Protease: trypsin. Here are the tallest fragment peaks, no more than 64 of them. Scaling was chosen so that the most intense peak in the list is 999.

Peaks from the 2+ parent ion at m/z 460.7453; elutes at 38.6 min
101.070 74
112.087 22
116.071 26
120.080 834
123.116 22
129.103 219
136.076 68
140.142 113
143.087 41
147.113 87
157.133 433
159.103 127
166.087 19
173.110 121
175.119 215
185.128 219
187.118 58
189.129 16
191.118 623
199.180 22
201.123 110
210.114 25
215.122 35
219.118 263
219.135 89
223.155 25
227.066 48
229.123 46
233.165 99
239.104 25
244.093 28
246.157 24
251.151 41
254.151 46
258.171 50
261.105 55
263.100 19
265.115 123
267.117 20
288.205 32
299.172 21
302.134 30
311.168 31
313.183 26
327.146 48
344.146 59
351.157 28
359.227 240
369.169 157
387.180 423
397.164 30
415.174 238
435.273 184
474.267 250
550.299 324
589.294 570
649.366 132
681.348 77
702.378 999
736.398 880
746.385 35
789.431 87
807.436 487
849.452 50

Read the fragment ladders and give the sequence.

With a charge of 2+, the precursor at m/z 460.7453 amounts to 919.476 Da as a neutral molecule.

y ladder, read from the C-terminal end, beginning with water plus a proton (19.018):
y1 175.119: +156.101 = R
y2 246.157: +71.038 = A
y4 474.267: +228.110 = a gap that could be D + L/I, or E + V, or M + P
y5 589.294: +115.027 = D
y6 702.378: +113.084 = L/I
y7 849.452: +147.074 = F
Subtracting the last y ion from MH+: 71.03 = A

Partial sequence: AFLD[228.110 Da]AR. Read L as L or I.

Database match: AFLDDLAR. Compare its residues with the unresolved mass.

228.110 = DL (calculated 228.111)
Calculated mass 919.476 Da; observed 919.476 Da.

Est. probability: 99%
Interpreted peaks: 112.087 is imm(R-NH3); 120.080 is imm(F); 175.119 is y1+; 191.118 is a2+; 229.123 is y4-NH3++; 246.157 is y2+; 344.146 is internal-LDD; 474.267 is y4+; 589.294 is y5+; 702.378 is y6+; 849.452 is y7+